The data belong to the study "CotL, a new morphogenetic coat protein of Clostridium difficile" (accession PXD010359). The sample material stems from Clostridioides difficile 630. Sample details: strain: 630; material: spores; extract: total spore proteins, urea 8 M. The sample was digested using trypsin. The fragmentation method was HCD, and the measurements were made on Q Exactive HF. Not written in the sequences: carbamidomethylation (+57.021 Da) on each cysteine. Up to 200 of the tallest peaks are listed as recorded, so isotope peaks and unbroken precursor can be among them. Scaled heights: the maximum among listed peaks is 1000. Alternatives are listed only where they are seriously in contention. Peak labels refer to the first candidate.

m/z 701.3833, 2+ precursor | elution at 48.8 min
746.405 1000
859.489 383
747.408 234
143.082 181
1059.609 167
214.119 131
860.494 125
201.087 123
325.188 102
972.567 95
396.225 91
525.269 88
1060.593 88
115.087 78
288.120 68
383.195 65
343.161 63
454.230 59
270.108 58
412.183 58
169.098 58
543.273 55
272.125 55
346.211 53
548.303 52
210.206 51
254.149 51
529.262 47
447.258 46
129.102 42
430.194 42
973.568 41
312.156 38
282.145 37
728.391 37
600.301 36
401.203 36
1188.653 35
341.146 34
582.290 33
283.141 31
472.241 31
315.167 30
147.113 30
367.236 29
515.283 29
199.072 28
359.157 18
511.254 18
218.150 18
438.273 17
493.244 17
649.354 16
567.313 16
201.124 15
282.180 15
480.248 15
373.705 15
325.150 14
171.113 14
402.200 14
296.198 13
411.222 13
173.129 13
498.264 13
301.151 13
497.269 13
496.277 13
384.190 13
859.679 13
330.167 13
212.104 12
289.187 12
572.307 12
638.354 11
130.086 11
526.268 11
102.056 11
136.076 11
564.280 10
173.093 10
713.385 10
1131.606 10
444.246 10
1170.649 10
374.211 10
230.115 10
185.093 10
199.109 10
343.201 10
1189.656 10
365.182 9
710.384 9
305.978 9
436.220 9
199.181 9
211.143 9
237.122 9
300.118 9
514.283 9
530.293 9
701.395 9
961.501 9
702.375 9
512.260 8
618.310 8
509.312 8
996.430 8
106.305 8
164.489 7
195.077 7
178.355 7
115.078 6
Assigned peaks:
147.113 y1 +K
218.150 y2 +A
289.187 y3 +A
346.211 y4 +G
447.258 y5 +T
548.303 y6 +T
649.354 y7 +T
746.405 y8 +P
373.705 y8^2+
859.489 y9 +I
972.567 y10 +I
1059.609 y11 +S
1188.653 y12 +E
143.082 b2 +AA
214.119 b3 +A
343.161 b4 +E
430.194 b5 +S
543.273 b6 +I
129.102 y1-H2O
130.086 y1-NH3
201.124 y2-NH3
530.293 y6-H2O
728.391 y8-H2O
1170.649 y12-H2O
325.150 b4-H2O
412.183 b5-H2O
525.269 b6-H2O
638.354 b7-H2O
115.087 a2
315.167 a4
402.200 a5
515.283 a6
171.113 int PT-CO
173.093 int AE-CO
199.109 int PT
201.087 int AE
211.143 int IP
212.104 int TGA-H2O
230.115 int TGA
270.108 int AES-H2O
272.125 int AAE
288.120 int AES
301.151 int TGAA
312.156 int ESI-H2O
330.167 int ESI
359.157 int AAES
401.203 int AESI
529.262 int PTTTGA
102.056 imm(E)
526.268 b6-H2O isotope
747.408 y8 isotope
860.494 y9 isotope
973.568 y10 isotope
1189.656 y12 isotope
Interpretation: AAAESIIPTTTGAAK, 99%
Modified residues: none
Chemical formula: C60H104N16O22
Error: +0.7 ppm
Cleavages seen: 13 of 14
Protein match: Glyceraldehyde-3-phosphate dehydrogenase (gapB, Q186X6)
Position in protein: 203-217
Neutral mass: 1400.752 Da
Residues whose order the peaks leave open: none